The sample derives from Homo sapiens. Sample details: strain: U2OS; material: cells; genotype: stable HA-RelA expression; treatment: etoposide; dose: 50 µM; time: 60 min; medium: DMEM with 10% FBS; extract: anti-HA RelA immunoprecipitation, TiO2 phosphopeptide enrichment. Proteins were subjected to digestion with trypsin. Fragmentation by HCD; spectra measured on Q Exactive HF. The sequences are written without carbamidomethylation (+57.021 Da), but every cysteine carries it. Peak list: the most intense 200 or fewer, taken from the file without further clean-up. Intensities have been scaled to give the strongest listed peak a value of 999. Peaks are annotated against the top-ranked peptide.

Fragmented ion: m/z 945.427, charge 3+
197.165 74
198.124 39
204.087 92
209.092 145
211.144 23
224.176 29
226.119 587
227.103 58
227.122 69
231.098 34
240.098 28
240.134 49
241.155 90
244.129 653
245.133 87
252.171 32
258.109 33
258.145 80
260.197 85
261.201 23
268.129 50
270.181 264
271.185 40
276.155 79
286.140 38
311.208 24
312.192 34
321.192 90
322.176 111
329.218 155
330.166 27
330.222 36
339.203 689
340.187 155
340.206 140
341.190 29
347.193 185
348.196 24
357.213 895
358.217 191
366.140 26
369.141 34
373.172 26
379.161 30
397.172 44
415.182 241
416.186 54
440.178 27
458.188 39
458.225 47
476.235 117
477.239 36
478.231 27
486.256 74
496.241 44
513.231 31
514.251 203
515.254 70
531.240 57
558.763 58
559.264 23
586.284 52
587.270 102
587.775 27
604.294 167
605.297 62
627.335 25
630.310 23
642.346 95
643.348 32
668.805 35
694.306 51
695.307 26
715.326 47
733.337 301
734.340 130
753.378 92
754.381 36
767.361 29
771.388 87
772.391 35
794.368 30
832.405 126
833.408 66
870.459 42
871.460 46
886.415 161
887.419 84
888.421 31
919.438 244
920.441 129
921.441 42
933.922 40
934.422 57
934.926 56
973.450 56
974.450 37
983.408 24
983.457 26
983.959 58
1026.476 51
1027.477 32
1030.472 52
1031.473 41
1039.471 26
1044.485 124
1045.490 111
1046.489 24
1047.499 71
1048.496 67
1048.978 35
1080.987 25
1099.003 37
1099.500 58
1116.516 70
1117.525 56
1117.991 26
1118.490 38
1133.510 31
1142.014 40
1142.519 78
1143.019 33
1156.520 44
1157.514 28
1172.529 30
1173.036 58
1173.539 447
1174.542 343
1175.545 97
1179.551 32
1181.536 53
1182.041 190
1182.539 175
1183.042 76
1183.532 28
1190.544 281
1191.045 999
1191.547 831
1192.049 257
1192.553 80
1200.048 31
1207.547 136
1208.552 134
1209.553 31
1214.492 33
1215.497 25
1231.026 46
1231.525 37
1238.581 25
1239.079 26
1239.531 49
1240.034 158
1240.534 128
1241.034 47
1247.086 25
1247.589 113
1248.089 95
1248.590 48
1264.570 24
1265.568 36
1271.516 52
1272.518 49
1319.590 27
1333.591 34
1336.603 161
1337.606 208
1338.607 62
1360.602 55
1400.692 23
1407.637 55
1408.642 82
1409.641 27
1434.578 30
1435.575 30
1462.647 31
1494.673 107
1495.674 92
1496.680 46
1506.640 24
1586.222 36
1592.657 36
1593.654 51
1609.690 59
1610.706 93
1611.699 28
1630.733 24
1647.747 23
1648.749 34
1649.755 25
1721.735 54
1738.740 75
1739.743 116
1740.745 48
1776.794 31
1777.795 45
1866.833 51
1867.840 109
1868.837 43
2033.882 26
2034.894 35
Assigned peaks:
* 276.16 = y2
* 347.19 = y3
* 476.24 = y4
* 604.29 = y5
* 733.34 = y6
* 832.41 = y7
* 919.44 = y8
* 1047.50 = y9
* 1214.49 = y10
* 1271.52 = y11
* 1434.58 = y12
* 1592.66 = y14
* 1239.53 = y22++
* 244.13 = b2
* 357.21 = b3
* 642.35 = b6
* 771.39 = b7
* 870.46 = b8
* 1400.69 = b13
* 258.15 = y2-H2O
* 330.17 = y3-NH3
* 458.23 = y4-H2O
* 586.28 = y5-H2O
* 587.27 = y5-NH3
* 715.33 = y6-H2O
* 1030.47 = y9-NH3
* 1116.52 = y10-H3PO4
* 558.76 = y10-H3PO4++
* 1173.54 = y11-H3PO4
* 1336.60 = y12-H3PO4
* 668.81 = y12-H3PO4++
* 1407.64 = y13-H3PO4
* 1494.67 = y14-H3PO4
* 1609.69 = y15-H3PO4
* 1738.74 = y16-H3PO4
* 1866.83 = y17-H3PO4
* 933.92 = y17-H3PO4++
* 983.46 = y18-H3PO4++
* 1142.01 = y21-H3PO4++
* 1190.54 = y22-H3PO4++
* 1231.03 = y22-NH3++
* 1247.09 = y23-H3PO4++
* 226.12 = b2-H2O
* 227.10 = b2-NH3
* 339.20 = b3-H2O
* 340.19 = b3-NH3
* 753.38 = b7-H2O
* 329.22 = a3
* 211.14 = int LP
* 231.10 = int TE
* 240.10 = int EQ-H2O
* 258.11 = int EQ
* 268.13 = int PST-H2O
* 286.14 = int PST
* 373.17 = int KED
* 379.16 = int SAYG
* 415.18 = int PSTE
* 458.19 = int EQEA
* 486.26 = int EVKE
* 514.25 = int PSTEV
* 227.12 = b2-H2O isotope
* 245.13 = b2 isotope
* 330.22 = a3 isotope
* 340.21 = b3-H2O isotope
* 341.19 = b3-NH3 isotope
* 348.20 = y3 isotope
* 358.22 = b3 isotope
* 416.19 = int PSTE isotope
* 477.24 = y4 isotope
* 515.25 = int PSTEV isotope
* 559.26 = y10-H3PO4++ isotope
* 605.30 = y5 isotope
* 643.35 = b6 isotope
* 734.34 = y6 isotope
* 754.38 = b7-H2O isotope
* 772.39 = b7 isotope
* 833.41 = y7 isotope
* 871.46 = b8 isotope
* 920.44 = y8 isotope
* 921.44 = y8 2nd isotope
* 934.42 = y17-H3PO4++ isotope
* 934.93 = y17-H3PO4++ 2nd isotope
* 983.96 = y18-H3PO4++ isotope
* 1031.47 = y9-NH3 isotope
* 1048.50 = y9 isotope
* 1117.53 = y10-H3PO4 isotope
* 1142.52 = y21-H3PO4++ isotope
* 1143.02 = y21-H3PO4++ 2nd isotope
* 1174.54 = y11-H3PO4 isotope
* 1175.55 = y11-H3PO4 2nd isotope
* 1215.50 = y10 isotope
* 1231.53 = y22-NH3++ isotope
* 1272.52 = y11 isotope
* 1337.61 = y12-H3PO4 isotope
* 1338.61 = y12-H3PO4 2nd isotope
* 1408.64 = y13-H3PO4 isotope
* 1409.64 = y13-H3PO4 2nd isotope
* 1435.58 = y12 isotope
* 1495.67 = y14-H3PO4 isotope
* 1496.68 = y14-H3PO4 2nd isotope
* 1593.65 = y14 isotope
* 1610.71 = y15-H3PO4 isotope
* 1611.70 = y15-H3PO4 2nd isotope
* 1739.74 = y16-H3PO4 isotope
* 1740.75 = y16-H3PO4 2nd isotope
* 1867.84 = y17-H3PO4 isotope
* 1868.84 = y17-H3PO4 2nd isotope
Candidate sequences:
1) DKLPSTEVKEDSAYGS[+79.9663]QSVEQEAEK (secure, 99%)
Formula: C115H185N30O51P | Backbone bonds with an ion: 17 of 24 | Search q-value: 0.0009 | Protein: Isoform 4 of Nuclear factor NF-kappa-B p100 subunit (NFKB2, Q00653-4) | Residues: 854-878 | Measured neutral mass: 2833.259 Da | Order taken from the database: D1-K2, P4-T6, K9-D11, S12-A13, E24-K25